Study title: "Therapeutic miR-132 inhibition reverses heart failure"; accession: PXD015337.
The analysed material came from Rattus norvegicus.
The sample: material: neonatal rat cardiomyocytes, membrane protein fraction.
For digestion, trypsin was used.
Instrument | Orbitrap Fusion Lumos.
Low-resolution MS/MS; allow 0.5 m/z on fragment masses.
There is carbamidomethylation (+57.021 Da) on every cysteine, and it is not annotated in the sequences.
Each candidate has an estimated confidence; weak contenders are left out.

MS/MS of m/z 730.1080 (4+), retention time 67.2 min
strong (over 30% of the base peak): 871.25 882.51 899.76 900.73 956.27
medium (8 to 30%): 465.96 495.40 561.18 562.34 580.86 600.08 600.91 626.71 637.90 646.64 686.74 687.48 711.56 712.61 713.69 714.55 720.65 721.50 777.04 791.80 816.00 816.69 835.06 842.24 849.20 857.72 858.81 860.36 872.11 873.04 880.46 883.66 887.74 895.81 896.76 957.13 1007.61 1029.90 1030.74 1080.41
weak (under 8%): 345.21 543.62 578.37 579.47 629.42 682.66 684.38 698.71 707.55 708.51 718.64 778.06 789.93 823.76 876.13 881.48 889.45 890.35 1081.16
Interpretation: CLAAEDVTFIGPDTHAIQAMGDKIESK, probability 0.90
Theoretical neutral mass: 2916.3997 Da | Mass error: +1.1 ppm | Matched intensity: 39% | Cleavages seen: 7 of 26 | From protein: Propionyl-CoA carboxylase alpha chain, mitochondrial (Pcca, P14882) | Order not fixed by the main ion series: C1-L2, E5-V7, P12-K27
Annotation: 871.25 [y16(2+)], 899.76 [y17(2+)], 956.27 [y18(2+)], 1029.90 [y19(2+)], 1080.41 [y20(2+)], 720.65 [y20(3+)], 835.06 [y23(3+)], 882.51 [y25(3+)], 860.36 [b8], 1007.61 [b9], 889.45 [y8-H2O], 637.90 [y18(3+) or b12(2+)]